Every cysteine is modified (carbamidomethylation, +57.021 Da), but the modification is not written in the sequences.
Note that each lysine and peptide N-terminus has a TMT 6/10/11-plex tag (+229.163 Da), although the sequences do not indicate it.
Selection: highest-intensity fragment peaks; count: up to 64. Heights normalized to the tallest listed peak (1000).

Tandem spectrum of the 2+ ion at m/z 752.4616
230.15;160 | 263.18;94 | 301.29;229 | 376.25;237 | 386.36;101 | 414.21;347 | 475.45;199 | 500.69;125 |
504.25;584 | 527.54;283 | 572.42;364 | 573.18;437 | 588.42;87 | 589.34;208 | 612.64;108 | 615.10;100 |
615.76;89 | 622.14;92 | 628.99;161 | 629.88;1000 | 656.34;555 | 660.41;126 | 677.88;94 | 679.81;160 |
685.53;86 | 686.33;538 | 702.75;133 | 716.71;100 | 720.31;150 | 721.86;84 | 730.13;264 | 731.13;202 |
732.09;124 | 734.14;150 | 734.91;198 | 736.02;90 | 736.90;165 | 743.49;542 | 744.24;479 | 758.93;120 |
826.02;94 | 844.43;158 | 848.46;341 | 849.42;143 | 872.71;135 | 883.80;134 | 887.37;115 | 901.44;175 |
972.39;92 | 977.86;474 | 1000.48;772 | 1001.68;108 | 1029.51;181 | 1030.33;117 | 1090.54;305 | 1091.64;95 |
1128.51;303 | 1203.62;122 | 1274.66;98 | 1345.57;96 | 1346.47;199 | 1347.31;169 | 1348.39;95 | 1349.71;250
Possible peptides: {"ALLESTANVK": "99%"}
Elemental formula: C61[13C]8H120N14[15N]2O20
Precursor mass error: +0.8 ppm
Share of listed intensity explained: 29%
Bonds covered: 7 of 9
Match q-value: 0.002
Observed mass: 1502.909 Da
Cleavage: one end was not made by the enzyme
Annotated peaks: b(4) at 656.34 | precursor-NH3++ at 744.24 | b(2) at 414.21 | y(6) at 848.46 | y(8) at 1090.54 | b(9) at 1128.51 | y(1) at 376.25 | b(1) at 301.29 | y(3) at 589.34 | b(8) at 1029.51 | b(6) at 844.43 | y(6) isotope at 849.42 | y(4) at 660.41 | y(9) at 1203.62 | b(8) isotope at 1030.33 | a(2) at 386.36 | y(8) isotope at 1091.64

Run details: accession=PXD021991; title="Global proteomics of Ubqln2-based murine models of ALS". Organisms in this study: Homo sapiens and Mus musculus. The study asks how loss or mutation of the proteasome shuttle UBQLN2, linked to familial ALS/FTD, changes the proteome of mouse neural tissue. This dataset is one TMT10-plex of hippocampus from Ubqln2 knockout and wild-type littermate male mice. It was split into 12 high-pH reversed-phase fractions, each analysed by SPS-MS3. Sample details: material: hippocampus; tmt channels: Ubqln2 knockout and wild type littermates mixed; method: TMT10-plex SPS-MS3, Orbitrap Fusion; fraction: 2. Protease: trypsin. Tandem mass spectra were obtained by CID. Fragment m/z values are accurate only to about 0.5.